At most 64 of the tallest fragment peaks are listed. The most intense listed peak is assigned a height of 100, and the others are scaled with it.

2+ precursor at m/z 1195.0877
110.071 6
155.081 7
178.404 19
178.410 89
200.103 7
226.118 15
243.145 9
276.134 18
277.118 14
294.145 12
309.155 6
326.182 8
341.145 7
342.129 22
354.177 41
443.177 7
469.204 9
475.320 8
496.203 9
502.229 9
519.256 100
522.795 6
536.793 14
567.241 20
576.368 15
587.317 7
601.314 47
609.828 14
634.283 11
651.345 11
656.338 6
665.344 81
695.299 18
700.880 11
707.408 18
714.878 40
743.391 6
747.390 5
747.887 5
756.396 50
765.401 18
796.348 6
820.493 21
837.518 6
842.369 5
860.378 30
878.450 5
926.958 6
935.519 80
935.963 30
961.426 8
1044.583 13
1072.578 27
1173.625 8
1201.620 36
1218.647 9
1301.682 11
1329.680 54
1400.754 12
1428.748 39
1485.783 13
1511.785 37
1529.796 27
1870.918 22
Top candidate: [TMTpro]-GLTMLDHEQVTPEDPGAQF
Assignment confidence: firm, 99%
Mods: a TMTpro tag on the N-terminus
Formula: C98[13C]7H162N24[15N]2O35S
Intensity explained: 76%
Backbone bonds with an ion: 13 of 18
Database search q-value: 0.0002
From protein: SUMO-activating enzyme subunit 1 (SAE1, Q9UBE0)
Protein's organism: Homo sapiens
Specificity: one end was not made by the enzyme
Residues the ladder does not order: G1-L2, P12-E13, P15-A17, Q18-F19
Explained peaks:
- immonium H, 110.071
- internal-PG, 155.081
- internal-AQ, 200.103
- internal-PGA, 226.118
- y2-H2O, 276.134
- y2-NH3, 277.118
- y2, 294.145
- internal-DPGA, 341.145
- internal-PED, 342.129
- internal-PGAQ, 354.177
- internal-TPED, 443.177
- b2, 475.320
- internal-PEDPG, 496.203
- y5-NH3, 502.229
- y5, 519.256
- internal-PEDPGA, 567.241
- b3, 576.368
- y6, 634.283
- b9-H2O^2, 656.338
- b9^2, 665.344
- b4, 707.408
- b10^2, 714.878
- b11-H2O^2, 756.396
- b11^2, 765.401
- b5, 820.493
- y8-H2O, 842.369
- y8, 860.378
- b13^2, 878.450
- b14-H2O^2, 926.958
- b6, 935.519
- b14^2, 935.963
- y9, 961.426
- a7, 1044.583
- b7, 1072.578
- a8, 1173.625
- b8, 1201.620
- a9, 1301.682
- b9, 1329.680
- a10, 1400.754
- b10, 1428.748
- b11-H2O, 1511.785
- b11, 1529.796
- b14, 1870.918

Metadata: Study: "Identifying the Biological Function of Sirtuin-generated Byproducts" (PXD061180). The biological source of the sample is Homo sapiens. Conditions of this sample: strain: HCT116; material: cell lysate; extract: soluble fraction after 48-58 °C heat gradient; multiplexed treatments: water control, O-acetyl-ADP-ribose, ADP-ribose, nicotinamide, NAD, AMP (1 mM each). Digestion: trypsin. These are HCD spectra acquired on Orbitrap Fusion Lumos.